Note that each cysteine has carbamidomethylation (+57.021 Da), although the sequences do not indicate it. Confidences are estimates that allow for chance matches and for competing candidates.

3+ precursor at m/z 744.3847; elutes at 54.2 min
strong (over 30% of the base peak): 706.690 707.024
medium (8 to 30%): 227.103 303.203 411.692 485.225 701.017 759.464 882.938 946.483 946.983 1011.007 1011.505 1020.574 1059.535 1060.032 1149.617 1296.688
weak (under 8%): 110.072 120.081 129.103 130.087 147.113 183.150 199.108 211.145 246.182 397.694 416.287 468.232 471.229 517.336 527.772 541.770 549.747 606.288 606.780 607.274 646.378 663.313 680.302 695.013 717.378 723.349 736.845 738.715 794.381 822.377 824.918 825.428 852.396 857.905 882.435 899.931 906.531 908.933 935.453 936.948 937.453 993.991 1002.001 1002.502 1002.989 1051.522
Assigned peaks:
147.11,y1
246.18,y2
303.20,y3
416.29,y4
517.34,y5
646.38,y6
759.46,y7
906.53,y8
1020.57,y9
1149.62,y10
1296.69,y11
717.38,y12++
824.92,y14++
882.44,y15++
946.48,y16++
1011.01,y17++
1059.54,y18++
706.69,y18+++
211.15,b2
935.45,b8
468.23,b8++
541.77,b9++
606.29,b10++
663.31,b11++
736.85,b12++
857.91,b14++
129.10,y1-H2O
130.09,y1-NH3
1002.00,y17-H2O++
183.15,a2
738.72,prec-NH3+++
110.07,imm(H)
120.08,imm(F)
707.02,y18+++ M+1
882.94,y15++ M+1
946.98,y16++ M+1
1002.50,y17-H2O++ M+1
1011.51,y17++ M+1
1060.03,y18++ M+1
Peptide call: IPEKDSQHFENFLETIGVK
Certainty: 99%
Elemental formula: C101H155N25O32 | Calculated monoisotopic mass: 2230.1270 Da | Error: +2.4 ppm | Explained intensity: 77% | Protein match: Cerebral cavernous malformations 2 protein (CCM2, Q9BSQ5) | Protein positions: 357-375

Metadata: The sample is from Homo sapiens. These are HCD spectra.